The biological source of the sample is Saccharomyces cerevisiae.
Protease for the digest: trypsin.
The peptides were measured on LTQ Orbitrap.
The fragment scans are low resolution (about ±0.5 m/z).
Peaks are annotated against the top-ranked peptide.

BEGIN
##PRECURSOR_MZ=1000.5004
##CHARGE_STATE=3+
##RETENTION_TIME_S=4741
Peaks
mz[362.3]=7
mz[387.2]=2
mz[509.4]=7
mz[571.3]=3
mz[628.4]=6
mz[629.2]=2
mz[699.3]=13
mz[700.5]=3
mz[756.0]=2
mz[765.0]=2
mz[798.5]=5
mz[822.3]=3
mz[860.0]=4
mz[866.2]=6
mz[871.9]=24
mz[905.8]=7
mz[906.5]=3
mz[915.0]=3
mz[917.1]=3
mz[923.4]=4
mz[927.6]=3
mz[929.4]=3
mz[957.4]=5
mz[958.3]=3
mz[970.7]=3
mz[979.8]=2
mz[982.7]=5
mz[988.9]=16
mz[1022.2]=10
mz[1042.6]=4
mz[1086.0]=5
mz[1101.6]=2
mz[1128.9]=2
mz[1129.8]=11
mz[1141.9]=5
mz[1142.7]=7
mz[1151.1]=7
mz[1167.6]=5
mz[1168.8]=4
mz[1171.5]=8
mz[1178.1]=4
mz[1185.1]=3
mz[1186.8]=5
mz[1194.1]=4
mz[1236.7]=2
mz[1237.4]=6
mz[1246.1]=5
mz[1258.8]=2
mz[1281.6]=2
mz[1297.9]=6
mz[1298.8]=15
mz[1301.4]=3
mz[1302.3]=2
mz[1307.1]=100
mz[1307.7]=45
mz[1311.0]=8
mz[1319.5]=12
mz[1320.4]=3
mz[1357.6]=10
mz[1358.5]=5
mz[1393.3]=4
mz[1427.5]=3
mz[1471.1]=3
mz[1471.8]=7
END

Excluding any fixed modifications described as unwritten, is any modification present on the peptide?
Yes, a heavy SILAC label on K9 and a heavy SILAC label on K27.

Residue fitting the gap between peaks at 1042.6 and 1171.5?
Measured gap 128.9 versus residue mass 129.0: a match to glutamate (E).

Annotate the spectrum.
  1307.1 y23^2+
  871.9 y23^3+
  1298.8 y23-NH3^2+
  699.3 y6
  1129.8 y20^2+
  1357.6 y12
  1171.5 y10
  1151.1 b21^2+
  1471.8 y13
  628.4 y5
  798.5 y7
  1358.5 y12 iso1
  1086.0 y19^2+
  1393.3 y25^2+
  1042.6 y9
  1194.1 y21^2+
  915.0 b17^2+
  927.6 y8
  700.5 y6 iso1
  629.2 y5 iso1
  387.2 b4
  1258.8 y22^2+
  765.0 b14^2+
  1101.6 b20^2+

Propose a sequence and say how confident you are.
1. VDATPEESK[Label:13C(6)]PINLQNGEEDEVALFSQK[Label:13C(6)] (almost certain, 99%)

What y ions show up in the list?
y5, y6, y7, y8, y9, y10, y12, y13, y19, y20, y21, y22, y23 and y25.